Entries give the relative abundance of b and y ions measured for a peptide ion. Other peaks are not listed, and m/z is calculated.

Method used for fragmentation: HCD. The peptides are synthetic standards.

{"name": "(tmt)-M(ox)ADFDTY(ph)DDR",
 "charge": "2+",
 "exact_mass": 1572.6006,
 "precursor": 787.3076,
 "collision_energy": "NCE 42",
 "msms": [[175.119,85,"y(1)"],[290.146,100,"y(2)"],[377.206,5,"b(1)"],[405.173,5,"y(3)"],[448.243,1,"b(2)"],[563.270,4,"b(3)"],[648.203,9,"y(4)"],[749.250,29,"y(5)"],[825.365,2,"b(5)"],[864.277,3,"y(6)"],[1011.346,13,"y(7)"],[1126.372,3,"y(8)"],[1197.410,6,"y(9)"]]}

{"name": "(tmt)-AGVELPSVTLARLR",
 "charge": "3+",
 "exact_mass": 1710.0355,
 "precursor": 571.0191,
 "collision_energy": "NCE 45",
 "msms": [[175.119,22,"y(1)"],[258.174,2,"y(4)^2"],[288.203,6,"y(2)"],[301.207,15,"b(1)"],[314.716,2,"y(5)^2"],[358.229,25,"b(2)"],[365.240,4,"y(6)^2"],[457.297,55,"b(3)"],[458.290,18,"y(8)^2"],[506.817,10,"y(9)^2"],[515.341,4,"y(4)"],[563.359,4,"y(10)^2"],[586.340,100,"b(4)"],[699.424,31,"b(5)"],[729.473,8,"y(6)"],[796.477,3,"b(6)"],[828.541,2,"y(7)"],[883.509,6,"b(7)"],[915.573,4,"y(8)"],[1012.626,6,"y(9)"]]}

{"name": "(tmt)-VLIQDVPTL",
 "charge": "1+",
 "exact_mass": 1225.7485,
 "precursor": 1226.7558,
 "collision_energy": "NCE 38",
 "msms": [[233.150,2,"y(2)"],[329.239,52,"b(1)"],[330.202,5,"y(3)"],[442.323,63,"b(2)"],[555.407,29,"b(3)"],[683.465,12,"b(4)"],[798.492,100,"b(5)"],[897.561,7,"b(6)"]]}

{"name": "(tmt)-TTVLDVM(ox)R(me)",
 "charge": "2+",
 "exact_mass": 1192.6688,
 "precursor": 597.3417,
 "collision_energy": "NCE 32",
 "msms": [[189.135,32,"y(1)"],[331.218,17,"b(1)"],[432.266,10,"b(2)"],[435.238,43,"y(3)"],[531.334,16,"b(3)"],[550.265,2,"y(4)"],[644.418,12,"b(4)"],[663.349,3,"y(5)"],[759.445,100,"b(5)"],[762.418,2,"y(6)"],[858.513,21,"b(6)"],[863.466,5,"y(7)"],[1005.549,8,"b(7)"]]}